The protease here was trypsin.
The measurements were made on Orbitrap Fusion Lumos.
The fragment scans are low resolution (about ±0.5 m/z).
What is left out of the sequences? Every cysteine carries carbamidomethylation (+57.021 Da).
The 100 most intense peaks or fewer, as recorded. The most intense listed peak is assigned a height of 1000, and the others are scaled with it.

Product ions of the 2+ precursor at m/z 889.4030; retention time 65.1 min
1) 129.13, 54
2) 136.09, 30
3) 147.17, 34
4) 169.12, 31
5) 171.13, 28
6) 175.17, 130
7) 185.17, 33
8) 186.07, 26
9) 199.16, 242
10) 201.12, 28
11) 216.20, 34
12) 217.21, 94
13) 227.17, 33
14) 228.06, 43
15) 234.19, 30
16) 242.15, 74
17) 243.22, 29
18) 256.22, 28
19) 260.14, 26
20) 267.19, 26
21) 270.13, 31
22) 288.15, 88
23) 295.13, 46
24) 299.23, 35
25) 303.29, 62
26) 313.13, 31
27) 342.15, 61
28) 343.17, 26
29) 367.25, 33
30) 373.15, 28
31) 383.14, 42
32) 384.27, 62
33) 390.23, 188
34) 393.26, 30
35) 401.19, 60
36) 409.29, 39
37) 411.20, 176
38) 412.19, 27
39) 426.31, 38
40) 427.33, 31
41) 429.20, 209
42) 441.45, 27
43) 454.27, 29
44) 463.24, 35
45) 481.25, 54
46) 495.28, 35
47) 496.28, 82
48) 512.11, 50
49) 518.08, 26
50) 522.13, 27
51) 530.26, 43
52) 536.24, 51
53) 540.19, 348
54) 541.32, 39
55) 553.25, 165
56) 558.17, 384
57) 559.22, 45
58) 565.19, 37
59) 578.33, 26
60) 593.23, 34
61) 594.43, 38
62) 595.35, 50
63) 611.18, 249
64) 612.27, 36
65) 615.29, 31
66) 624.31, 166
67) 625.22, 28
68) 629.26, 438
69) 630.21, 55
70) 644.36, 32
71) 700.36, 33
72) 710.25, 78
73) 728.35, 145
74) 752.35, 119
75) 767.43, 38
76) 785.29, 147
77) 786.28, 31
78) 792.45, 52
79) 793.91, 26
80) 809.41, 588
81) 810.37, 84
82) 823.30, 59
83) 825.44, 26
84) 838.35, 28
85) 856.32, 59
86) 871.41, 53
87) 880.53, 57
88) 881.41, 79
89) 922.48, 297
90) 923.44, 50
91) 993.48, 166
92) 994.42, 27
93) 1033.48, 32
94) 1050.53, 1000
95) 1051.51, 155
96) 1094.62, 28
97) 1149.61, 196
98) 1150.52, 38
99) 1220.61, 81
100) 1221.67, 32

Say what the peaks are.
175.17 y1+ +R, 303.29 y2+ +Q, 390.23 y3+ +S, 553.25 y4+ +Y, 624.31 y5+ +A, 752.35 y6+ +Q, 809.41 y7+ +G, 922.48 y8+ +L, 993.48 y9+ +A, 1050.53 y10+ +G, 1149.61 y11+ +V, 1220.61 y12+ +A, 227.17 b2+ +(-17.03)-QD, 342.15 b3+ +D, 429.20 b4+ +S, 558.17 b5+ +E, 629.26 b6+ +A, 728.35 b7+ +V, 785.29 b8+ +G, 856.32 b9+ +A, 373.15 y3-NH3+, 536.24 y4-NH3+, 792.45 y7-NH3+, 1033.48 y10-NH3+, 411.20 b4-H2O+, 540.19 b5-H2O+, 611.18 b6-H2O+, 710.25 b7-H2O+, 838.35 b9-H2O+, 199.16 a2+, 401.19 a4+, 530.26 a5+, 700.36 a7+, 136.09 Imm-Y, 541.32 b5-H2O+ 13C, 559.22 b5+ 13C, 625.22 y5+ 13C, 630.21 b6+ 13C, 786.28 b8+ 13C, 810.37 y7+ 13C, 923.44 y8+ 13C, 994.42 y9+ 13C, 1051.51 y10+ 13C, 1150.52 y11+ 13C, 1221.67 y12+ 13C

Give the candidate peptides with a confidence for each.
1. (-17.03)-QDDSEAVGALGQAYSQR 99%

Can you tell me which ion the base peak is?
The peak at m/z 1050.53 comes from y10+, that is, the last 10 residues (GALGQAYSQR), charge 1+.